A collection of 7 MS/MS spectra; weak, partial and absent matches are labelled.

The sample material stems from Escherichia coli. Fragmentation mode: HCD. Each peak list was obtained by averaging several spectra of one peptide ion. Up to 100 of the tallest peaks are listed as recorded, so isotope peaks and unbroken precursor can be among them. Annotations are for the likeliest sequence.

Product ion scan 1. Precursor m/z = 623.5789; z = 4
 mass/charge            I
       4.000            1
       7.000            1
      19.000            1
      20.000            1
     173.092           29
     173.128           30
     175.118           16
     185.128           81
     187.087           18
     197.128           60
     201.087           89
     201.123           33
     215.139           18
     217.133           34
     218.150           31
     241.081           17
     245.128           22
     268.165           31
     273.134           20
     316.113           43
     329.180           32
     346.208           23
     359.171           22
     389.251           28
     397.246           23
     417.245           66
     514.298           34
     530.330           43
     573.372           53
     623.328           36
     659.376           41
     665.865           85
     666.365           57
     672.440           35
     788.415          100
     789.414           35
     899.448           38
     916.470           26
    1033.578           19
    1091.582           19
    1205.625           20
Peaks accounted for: 218.150 [y2], 346.208 [y3], 417.245 [y4], 530.330 [y5], 659.376 [y6], 788.415 [y7], 916.470 [y8], 185.128 [b2], 1033.578 [b10], 201.123 [y2-NH3], 329.180 [y3-NH3], 899.448 [y8-NH3], 197.128 [LT-H2O internal], 215.139 [LT internal], 789.414 [y7 isotope]
Assignment: ALLTNVHGLNLENWQEELAQAK [0.90]
PTMs: none
Source protein: Bifunctional aspartokinase/homoserine dehydrogenase 1 (thrA, P00561)

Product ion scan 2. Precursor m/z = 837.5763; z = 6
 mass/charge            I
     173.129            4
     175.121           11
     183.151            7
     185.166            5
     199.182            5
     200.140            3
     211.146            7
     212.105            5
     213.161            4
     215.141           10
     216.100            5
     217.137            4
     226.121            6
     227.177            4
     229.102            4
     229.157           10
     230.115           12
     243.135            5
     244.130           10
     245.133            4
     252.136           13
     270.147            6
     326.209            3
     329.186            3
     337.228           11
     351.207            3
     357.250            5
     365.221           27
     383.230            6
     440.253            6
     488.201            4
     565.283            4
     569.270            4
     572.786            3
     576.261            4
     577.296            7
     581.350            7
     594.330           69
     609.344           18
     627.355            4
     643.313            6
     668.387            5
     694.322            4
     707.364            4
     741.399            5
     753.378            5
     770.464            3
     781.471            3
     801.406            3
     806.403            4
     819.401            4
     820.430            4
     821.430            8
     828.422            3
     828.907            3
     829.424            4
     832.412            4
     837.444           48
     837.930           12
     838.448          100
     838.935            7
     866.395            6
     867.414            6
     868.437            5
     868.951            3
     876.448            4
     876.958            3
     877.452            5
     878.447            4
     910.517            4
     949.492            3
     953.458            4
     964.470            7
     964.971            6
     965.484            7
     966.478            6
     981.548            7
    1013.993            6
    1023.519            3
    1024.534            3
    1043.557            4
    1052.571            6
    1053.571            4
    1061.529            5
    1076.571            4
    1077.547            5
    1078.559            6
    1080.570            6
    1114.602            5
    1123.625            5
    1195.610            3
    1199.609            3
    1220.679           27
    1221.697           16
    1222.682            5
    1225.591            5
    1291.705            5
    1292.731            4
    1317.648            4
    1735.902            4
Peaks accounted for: 175.121 [y1], 581.350 [y5], 668.387 [y6], 781.471 [y7], 910.517 [y8], 981.548 [y9], 1052.571 [y10], 1123.625 [y11], 1220.679 [y12], 1291.705 [y13], 1735.902 [y17], 868.437 [y17++], 1043.557 [y21-H2O++], 1114.602 [y23-H2O++], 1023.519 [b11-CH4SO], 868.951 [y17++ isotope], 1024.534 [b11-CH4SO isotope], 1053.571 [y10 isotope], 1221.697 [y12 isotope], 1222.682 [y12 2nd isotope]
Assignment: AAPAASFPVM(ox)QQAYAAPMMQQPAQSNAAAPATVPSMEAPAAAEISGHIVR [0.15]; AAPAASFPVMQQAYAAPM(ox)MQQPAQSNAAAPATVPSMEAPAAAEISGHIVR [0.15]; AAPAASFPVMQQAYAAPMM(ox)QQPAQSNAAAPATVPSMEAPAAAEISGHIVR [0.15]; AAPAASFPVMQQAYAAPMMQQPAQSNAAAPATVPSM(ox)EAPAAAEISGHIVR [0.10]
Too few site-determining ions to place the modification firmly.

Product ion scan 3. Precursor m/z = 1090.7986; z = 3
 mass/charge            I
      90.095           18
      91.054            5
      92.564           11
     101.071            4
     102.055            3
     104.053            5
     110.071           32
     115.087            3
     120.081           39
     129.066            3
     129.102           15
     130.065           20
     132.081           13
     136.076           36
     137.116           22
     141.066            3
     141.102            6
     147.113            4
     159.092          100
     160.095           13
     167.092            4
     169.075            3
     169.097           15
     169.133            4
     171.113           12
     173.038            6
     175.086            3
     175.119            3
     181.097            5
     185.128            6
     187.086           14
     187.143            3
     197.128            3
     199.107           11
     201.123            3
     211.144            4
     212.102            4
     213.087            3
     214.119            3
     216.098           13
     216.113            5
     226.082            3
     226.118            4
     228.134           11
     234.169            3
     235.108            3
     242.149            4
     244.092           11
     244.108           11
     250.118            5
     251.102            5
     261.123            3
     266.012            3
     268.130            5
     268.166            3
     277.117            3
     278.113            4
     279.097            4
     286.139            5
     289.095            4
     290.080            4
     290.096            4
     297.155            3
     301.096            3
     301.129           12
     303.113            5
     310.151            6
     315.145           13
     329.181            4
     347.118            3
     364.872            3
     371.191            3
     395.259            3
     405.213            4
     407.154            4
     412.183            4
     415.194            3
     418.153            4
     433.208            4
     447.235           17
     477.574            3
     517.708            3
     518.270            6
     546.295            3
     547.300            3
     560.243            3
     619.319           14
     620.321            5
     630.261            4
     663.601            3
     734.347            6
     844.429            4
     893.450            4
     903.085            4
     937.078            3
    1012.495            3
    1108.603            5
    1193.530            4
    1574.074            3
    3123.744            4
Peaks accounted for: 147.113 [y1], 447.235 [y3], 518.270 [y4], 619.319 [y5], 734.347 [y6], 129.066 [b2], 315.145 [b3], 418.153 [b4], 129.102 [y1-H2O], 101.071 [a2], 268.130 [PTS-H2O internal], 286.139 [PTS internal], 290.080 [CAD internal], 310.151 [TAH internal], 329.181 [LNT internal], 347.118 [GWC internal], 407.154 [YNE internal], 433.208 [PTSF internal], 546.295 [PTSFL internal], 102.055 [Imm-E], 104.053 [Imm-M], 110.071 [Imm-H], 120.081 [Imm-F], 136.076 [Imm-Y], 159.092 [Imm-W], 160.095 [Imm-W isotope], 620.321 [y5 isotope]
Assignment: AGWCADYNEPTSFLNTM(ox)LSNSSMN(deam)TAHYK [0.75]; AGWCADYNEPTSFLNTMLSNSSM(ox)N(deam)TAHYK [0.15]
Too few site-determining ions to place the modification firmly.
Source protein: Periplasmic oligopeptide-binding protein OppA (oppA, P23843)

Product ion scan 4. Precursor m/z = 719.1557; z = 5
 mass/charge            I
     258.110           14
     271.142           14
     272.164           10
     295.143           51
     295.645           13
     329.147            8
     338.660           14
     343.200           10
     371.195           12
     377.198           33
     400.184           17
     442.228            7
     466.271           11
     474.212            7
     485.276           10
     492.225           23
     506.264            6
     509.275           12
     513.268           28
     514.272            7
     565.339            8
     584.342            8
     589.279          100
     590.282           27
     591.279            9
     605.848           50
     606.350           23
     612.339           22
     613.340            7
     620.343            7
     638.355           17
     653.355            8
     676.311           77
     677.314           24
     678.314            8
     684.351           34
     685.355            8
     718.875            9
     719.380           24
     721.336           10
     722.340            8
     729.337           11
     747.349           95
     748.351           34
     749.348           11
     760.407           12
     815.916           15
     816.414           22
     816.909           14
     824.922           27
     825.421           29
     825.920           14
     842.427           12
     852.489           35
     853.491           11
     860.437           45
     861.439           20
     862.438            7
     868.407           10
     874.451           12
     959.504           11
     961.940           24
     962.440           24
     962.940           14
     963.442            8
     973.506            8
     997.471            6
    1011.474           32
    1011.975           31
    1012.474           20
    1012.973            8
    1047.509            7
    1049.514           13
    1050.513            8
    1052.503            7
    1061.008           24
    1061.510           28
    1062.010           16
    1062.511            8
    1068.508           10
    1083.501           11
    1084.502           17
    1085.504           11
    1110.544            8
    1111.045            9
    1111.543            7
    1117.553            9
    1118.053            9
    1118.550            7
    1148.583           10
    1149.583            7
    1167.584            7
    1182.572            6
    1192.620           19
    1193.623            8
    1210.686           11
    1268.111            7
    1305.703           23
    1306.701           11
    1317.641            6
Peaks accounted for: 377.198 [y3], 492.225 [y4], 589.279 [y5], 295.143 [y5++], 676.311 [y6], 338.660 [y6++], 747.349 [y7], 860.437 [y8], 959.504 [y9], 271.142 [b4], 400.184 [b5], 513.268 [b6], 612.339 [b7], 474.212 [y4-H2O], 729.337 [y7-H2O], 842.427 [y8-H2O], 485.276 [a6], 584.342 [a7], 258.110 [GAE internal], 272.164 [IAS internal], 329.147 [AGAE internal], 371.195 [GAEL internal], 295.645 [y5++ isotope], 514.272 [b6 isotope], 590.282 [y5 isotope], 591.279 [y5 2nd isotope], 613.340 [b7 isotope], 677.314 [y6 isotope], 678.314 [y6 2nd isotope], 748.351 [y7 isotope], 749.348 [y7 2nd isotope], 861.439 [y8 isotope], 862.438 [y8 2nd isotope]
Assignment: AAGAELVGMEDLADQIKKGEMNFDVVIASPDAMR [0.90]
PTMs: none
Source protein: Large ribosomal subunit protein uL1 (rplA, P0A7L0)

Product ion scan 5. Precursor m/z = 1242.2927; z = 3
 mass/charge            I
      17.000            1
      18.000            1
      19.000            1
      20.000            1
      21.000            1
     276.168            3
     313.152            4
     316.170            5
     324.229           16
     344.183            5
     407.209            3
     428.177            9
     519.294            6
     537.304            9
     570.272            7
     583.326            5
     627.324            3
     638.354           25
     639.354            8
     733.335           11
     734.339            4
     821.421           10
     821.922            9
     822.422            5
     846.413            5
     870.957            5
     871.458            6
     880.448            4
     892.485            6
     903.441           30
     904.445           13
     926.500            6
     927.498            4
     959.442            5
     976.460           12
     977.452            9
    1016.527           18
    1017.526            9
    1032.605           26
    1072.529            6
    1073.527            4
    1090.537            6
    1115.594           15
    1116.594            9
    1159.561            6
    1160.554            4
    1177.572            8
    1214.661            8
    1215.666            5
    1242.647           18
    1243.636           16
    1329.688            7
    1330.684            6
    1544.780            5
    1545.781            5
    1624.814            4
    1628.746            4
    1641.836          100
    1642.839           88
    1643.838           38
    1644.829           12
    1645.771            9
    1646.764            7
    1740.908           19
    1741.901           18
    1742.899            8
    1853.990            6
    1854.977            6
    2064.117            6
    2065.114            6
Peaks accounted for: 276.168 [y2], 407.209 [y3], 570.272 [y4], 733.335 [y5], 846.413 [y6], 903.441 [y7], 1016.527 [y8], 1115.594 [y9], 1214.661 [y10], 1329.688 [y11], 1544.780 [y13], 1641.836 [y14], 821.421 [y14++], 1740.908 [y15], 870.957 [y15++], 1853.990 [y16], 2064.117 [y18], 316.170 [b3], 1624.814 [y14-NH3], 313.152 [PSQ internal], 324.229 [PII internal], 428.177 [PSQD internal], 734.339 [y5 isotope], 821.922 [y14++ isotope], 822.422 [y14++ 2nd isotope], 871.458 [y15++ isotope], 904.445 [y7 isotope], 1017.526 [y8 isotope], 1116.594 [y9 isotope], 1215.666 [y10 isotope], 1330.684 [y11 isotope], 1545.781 [y13 isotope], 1642.839 [y14 isotope], 1643.838 [y14 2nd isotope], 1644.829 [y14 3rd isotope], 1741.901 [y15 isotope], 1742.899 [y15 2nd isotope], 1854.977 [y16 isotope], 2065.114 [y18 isotope]
Assignment: ALMM(ox)STNNILSPAN(deam)GEPIIVPSQDVVLGLYYMTR [0.45]; ALMMSTN(deam)NILSP(ox)ANGEPIIVPSQDVVLGLYYMTR [0.15]; ALMM(ox)STNN(deam)ILSPANGEPIIVPSQDVVLGLYYMTR [0.10]; ALMM(ox)STN(deam)NILSPANGEPIIVPSQDVVLGLYYMTR [0.10]
Too few site-determining ions to place the modification firmly.
Source protein: DNA-directed RNA polymerase subunit beta' (rpoC, P0A8T7)

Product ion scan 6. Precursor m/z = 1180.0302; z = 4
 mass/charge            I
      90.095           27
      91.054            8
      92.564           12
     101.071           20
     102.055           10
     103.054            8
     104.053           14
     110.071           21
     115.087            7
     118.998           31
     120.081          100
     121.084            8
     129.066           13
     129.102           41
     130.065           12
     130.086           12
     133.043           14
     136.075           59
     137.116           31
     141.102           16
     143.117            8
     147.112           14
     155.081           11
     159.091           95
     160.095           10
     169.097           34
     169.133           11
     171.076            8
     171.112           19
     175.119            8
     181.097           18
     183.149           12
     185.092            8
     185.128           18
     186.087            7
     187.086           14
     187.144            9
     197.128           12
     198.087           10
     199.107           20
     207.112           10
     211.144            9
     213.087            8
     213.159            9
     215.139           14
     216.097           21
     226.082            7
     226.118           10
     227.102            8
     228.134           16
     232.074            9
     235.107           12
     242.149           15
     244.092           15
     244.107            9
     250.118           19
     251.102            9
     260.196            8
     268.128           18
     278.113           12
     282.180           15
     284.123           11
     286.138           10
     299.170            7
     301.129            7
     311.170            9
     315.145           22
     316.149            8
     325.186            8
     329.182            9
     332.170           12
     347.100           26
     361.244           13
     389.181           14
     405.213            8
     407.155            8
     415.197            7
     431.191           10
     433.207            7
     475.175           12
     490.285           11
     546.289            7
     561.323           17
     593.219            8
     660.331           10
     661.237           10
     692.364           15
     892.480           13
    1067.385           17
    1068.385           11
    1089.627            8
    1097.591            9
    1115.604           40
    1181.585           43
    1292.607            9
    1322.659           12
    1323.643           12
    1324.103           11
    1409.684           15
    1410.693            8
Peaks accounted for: 147.112 [y1], 260.196 [y2], 361.244 [y3], 490.285 [y4], 561.323 [y5], 692.364 [y6], 892.480 [y8], 1322.659 [y12], 1409.684 [y13], 129.066 [b2], 315.145 [b3], 475.175 [b4], 661.237 [b6], 1067.385 [b9], 129.102 [y1-H2O], 130.086 [y1-NH3], 101.071 [a2], 268.128 [PTS-H2O internal], 286.138 [PTS internal], 311.170 [LNT-H2O internal], 316.149 [DSI internal], 329.182 [LNT internal], 347.100 [C(cam)AD internal], 407.155 [YNE internal], 431.191 [PAFD internal], 433.207 [PTSF internal], 546.289 [PTSFL internal], 660.331 [PTSFLN internal], 102.055 [Imm-E], 104.053 [Imm-M], 110.071 [Imm-H], 120.081 [Imm-F], 133.043 [Imm-C(cam)], 136.075 [Imm-Y], 159.091 [Imm-W], 121.084 [Imm-F isotope], 160.095 [Imm-W isotope], 1068.385 [b9 isotope], 1323.643 [y12 isotope], 1410.693 [y13 isotope]
Assignment: AGWC(cam)ADYNEPTSFLNTMLSNSSM(ox)NTAHYKSPAFDSIMAETLK [0.60]; AGWC(cam)ADYNEPTSFLNTM(ox)LSNSSMNTAHYKSPAFDSIMAETLK [0.30]
Too few site-determining ions to place the modification firmly.
Source protein: Periplasmic oligopeptide-binding protein OppA (oppA, P23843)

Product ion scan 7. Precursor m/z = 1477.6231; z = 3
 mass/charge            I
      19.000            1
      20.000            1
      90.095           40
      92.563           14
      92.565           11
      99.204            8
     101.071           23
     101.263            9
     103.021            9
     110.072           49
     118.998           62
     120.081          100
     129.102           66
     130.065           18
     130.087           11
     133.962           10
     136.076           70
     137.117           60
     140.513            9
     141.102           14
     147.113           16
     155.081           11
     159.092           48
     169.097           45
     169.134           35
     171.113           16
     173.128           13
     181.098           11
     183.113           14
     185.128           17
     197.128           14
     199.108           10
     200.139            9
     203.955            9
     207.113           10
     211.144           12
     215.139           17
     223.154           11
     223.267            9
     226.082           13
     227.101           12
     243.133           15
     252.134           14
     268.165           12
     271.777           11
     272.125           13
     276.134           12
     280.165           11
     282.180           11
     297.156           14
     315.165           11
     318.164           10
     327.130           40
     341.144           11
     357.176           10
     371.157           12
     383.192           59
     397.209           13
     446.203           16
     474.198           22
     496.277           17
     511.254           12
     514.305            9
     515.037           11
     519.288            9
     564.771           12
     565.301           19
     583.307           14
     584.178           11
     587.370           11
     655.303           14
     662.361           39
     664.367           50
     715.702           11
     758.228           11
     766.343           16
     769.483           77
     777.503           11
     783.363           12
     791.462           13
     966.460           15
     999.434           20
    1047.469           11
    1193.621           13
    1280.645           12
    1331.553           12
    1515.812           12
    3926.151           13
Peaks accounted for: 147.113 [y1], 397.209 [y3], 199.108 [y3++], 511.254 [y4], 655.303 [y6], 783.363 [y7], 999.434 [y9], 1331.553 [y13], 200.139 [b2], 315.165 [b3], 766.343 [b7], 966.460 [b9], 129.102 [y1-H2O], 130.087 [y1-NH3], 183.113 [b2-NH3], 297.156 [b3-H2O], 327.130 [PDN internal], 474.198 [PDNF internal], 101.071 [Imm-Q], 110.072 [Imm-H], 120.081 [Imm-F], 136.076 [Imm-Y], 159.092 [Imm-W]
Assignment: AKDGEHQTVMM(ox)GWTGDN(deam)GDPDNFFATLFSCAASEQGSNYSK [0.40]; AKDGEHQTVM(ox)MGWTGDN(deam)GDPDNFFATLFSCAASEQGSNYSK [0.40]; AKDGEHQTVM(ox)MGWTGDNGDPDN(deam)FFATLFSCAASEQGSNYSK [0.10]
Too few site-determining ions to place the modification firmly.
Source protein: Dipeptide-binding protein (dppA, P23847)